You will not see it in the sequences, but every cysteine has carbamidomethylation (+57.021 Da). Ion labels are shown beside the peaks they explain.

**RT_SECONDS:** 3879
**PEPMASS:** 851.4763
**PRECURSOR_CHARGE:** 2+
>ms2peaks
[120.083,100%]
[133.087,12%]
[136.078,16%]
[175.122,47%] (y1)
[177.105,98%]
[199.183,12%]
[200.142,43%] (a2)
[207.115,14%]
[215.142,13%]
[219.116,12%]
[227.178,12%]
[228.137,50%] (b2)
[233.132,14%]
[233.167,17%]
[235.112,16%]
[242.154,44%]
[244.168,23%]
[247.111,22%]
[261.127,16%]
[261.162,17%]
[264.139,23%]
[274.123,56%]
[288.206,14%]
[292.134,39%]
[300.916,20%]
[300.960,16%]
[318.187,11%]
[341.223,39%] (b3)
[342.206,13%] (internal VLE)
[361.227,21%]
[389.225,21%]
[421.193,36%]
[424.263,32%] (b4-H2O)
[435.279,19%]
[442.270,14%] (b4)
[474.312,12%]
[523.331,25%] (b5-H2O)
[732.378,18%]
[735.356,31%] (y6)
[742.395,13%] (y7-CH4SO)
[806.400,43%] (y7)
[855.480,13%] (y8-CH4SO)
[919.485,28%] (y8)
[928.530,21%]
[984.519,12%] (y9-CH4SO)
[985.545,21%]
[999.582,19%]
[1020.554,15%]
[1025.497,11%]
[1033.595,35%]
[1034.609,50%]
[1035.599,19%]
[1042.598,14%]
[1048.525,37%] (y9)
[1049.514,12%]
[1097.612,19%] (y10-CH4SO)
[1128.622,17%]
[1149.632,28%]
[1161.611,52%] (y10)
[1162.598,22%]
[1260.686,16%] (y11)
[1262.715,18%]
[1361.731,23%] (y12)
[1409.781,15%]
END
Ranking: {"NLLTVLELANEM(ox)VAR": "99%"}
Mods: oxidation on M12
Molecular formula: C73H128N20O24S
Calculated monoisotopic mass: 1700.9131 Da
Organism: Brochothrix thermosphacta
Neutral mass: 1700.938 Da

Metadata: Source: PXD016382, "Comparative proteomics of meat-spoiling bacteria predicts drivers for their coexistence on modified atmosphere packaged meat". The sample: material: bacterial cells; medium: meat simulation medium; time: exponential growth phase. Protein cleavage by trypsin. MS2 spectra: HCD, acquired on Q Exactive HF-X.